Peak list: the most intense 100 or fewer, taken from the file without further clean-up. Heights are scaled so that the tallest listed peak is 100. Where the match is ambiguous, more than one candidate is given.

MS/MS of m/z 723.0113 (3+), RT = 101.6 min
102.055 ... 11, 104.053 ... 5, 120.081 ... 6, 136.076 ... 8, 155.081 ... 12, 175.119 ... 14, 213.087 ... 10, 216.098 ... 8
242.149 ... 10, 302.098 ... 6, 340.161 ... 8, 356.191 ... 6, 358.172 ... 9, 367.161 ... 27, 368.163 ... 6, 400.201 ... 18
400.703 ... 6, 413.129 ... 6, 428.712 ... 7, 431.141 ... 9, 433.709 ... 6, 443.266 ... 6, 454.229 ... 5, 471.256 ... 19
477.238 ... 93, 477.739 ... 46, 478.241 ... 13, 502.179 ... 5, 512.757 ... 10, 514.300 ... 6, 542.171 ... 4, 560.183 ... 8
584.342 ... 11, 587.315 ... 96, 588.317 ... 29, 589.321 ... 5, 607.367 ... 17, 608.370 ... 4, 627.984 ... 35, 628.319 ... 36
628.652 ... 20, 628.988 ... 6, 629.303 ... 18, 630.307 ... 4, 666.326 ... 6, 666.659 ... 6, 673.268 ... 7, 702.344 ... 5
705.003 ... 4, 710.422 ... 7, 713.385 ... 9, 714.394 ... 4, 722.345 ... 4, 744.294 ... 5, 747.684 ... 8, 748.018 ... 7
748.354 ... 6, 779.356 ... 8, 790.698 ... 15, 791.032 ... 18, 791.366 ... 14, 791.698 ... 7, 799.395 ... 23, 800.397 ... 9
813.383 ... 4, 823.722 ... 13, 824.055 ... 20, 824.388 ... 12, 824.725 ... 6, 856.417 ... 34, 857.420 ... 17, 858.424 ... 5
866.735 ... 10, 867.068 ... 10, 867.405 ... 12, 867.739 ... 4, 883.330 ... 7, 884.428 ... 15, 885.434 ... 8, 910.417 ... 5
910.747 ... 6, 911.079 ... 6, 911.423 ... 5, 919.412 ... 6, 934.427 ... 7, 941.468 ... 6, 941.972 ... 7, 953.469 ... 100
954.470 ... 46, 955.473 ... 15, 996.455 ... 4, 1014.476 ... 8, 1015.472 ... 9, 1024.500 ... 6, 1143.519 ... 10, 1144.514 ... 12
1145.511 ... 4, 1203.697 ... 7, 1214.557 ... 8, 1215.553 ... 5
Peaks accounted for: y1 175.12 | y5 587.32 | y6 702.34 | y7 799.40 | y7++ 400.20 | y8 856.42 | y8++ 428.71 | y9 953.47 | y9++ 477.24 | y10 1024.50 | y10++ 512.76 | b4 358.17 | b5 471.26 | b6 584.34 | b7 713.39 | b10 1014.48 | b11 1143.52 | b12 1214.56 | b4-H2O 340.16 | b5-NH3 454.23 | b10-H2O 996.46 | internal-PG 155.08 | internal-PD 213.09 | internal-SQ 216.10 | internal-QI 242.15 | internal-EN(deam)G 302.10 | internal-PGPD 367.16 | internal-EN(deam)GE 431.14 | imm(E) 102.06 | internal-PGPD isotope 368.16 | y7++ isotope 400.70 | y9++ isotope 477.74 | y9++ 2nd isotope 478.24 | y5 isotope 588.32 | y5 2nd isotope 589.32 | b7 isotope 714.39 | y7 isotope 800.40 | y8 isotope 857.42 | y8 2nd isotope 858.42 | y9 isotope 954.47 | y9 2nd isotope 955.47 | b10 isotope 1015.47 | b11 isotope 1144.51 | b11 2nd isotope 1145.51 | b12 isotope 1215.55
Match: AASQILEN(deam)GEEAPGPDPSLDR
Probability correct: 99%
Intensity explained: 62%
Cleavages seen: 12 of 20
Protein match: Synaptotagmin-like protein 1 (SYTL1, Q8IYJ3)
Protein's organism: Homo sapiens

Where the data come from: Sample source (organism): Homo sapiens. Sample details: material: prostate tissue, FFPE radical prostatectomy; extract: whole cell protein extract, FASP digest; method: super-SILAC spike-in, SAX fractionation, Q Exactive. The enzyme used for digestion was trypsin. Acquired with HCD fragmentation.